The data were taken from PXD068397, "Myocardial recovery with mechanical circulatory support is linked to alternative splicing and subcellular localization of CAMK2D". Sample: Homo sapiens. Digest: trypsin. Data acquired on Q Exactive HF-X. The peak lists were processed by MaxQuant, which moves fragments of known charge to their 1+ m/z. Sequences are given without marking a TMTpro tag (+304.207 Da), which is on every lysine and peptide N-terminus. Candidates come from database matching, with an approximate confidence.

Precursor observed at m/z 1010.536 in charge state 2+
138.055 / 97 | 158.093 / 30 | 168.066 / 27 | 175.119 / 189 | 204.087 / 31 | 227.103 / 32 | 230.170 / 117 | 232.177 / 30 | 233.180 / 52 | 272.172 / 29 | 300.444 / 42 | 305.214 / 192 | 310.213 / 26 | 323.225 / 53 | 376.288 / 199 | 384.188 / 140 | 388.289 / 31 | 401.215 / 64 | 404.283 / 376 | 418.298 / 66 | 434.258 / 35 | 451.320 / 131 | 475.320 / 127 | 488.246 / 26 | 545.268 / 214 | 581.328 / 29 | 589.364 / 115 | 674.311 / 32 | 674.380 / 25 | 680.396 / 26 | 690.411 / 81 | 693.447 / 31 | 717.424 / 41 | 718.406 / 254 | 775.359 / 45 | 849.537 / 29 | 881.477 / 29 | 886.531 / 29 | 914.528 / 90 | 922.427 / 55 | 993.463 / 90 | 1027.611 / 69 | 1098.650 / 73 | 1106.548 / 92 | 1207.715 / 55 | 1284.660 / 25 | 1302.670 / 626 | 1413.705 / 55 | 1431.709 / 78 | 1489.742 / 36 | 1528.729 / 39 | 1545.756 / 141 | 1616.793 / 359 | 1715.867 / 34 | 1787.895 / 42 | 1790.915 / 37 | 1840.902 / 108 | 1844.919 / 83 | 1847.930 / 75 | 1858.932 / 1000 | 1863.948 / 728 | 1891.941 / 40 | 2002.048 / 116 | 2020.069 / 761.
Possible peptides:
- VANEPVLAFTQ[+0.9840]GSPER, 99%
Elemental formula: C83[13C]7H143N21[15N]2O29 | Share of listed intensity explained: 59% | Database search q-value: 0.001 | Organism: Homo sapiens
Peak assignments: 2020.069: precursor | 1302.670: y12 | 404.283: b1 | 1616.793: y15 | 718.406: b4 | 545.268: y5 | 376.288: a1 | 305.214: cleaved tag | 175.119: y1 | 1545.756: y14 | 384.188: y3-NH3 | 475.320: b2 | 589.364: b3 | 1106.548: y10 | 914.528: b6 | 993.463: y9 | 690.411: a4 | 1431.709: y13 | 1098.650: b8 | 1027.611: b7 | 401.215: y3 | 1413.705: y13-H2O | 922.427: y8 | 775.359: y7 | 1528.729: y14-NH3 | 227.103: internal-EP | 674.311: y6 | 158.093: y1-NH3 | 886.531: a6 | 488.246: y4 | 310.213: internal-PVL | 1284.660: y12-H2O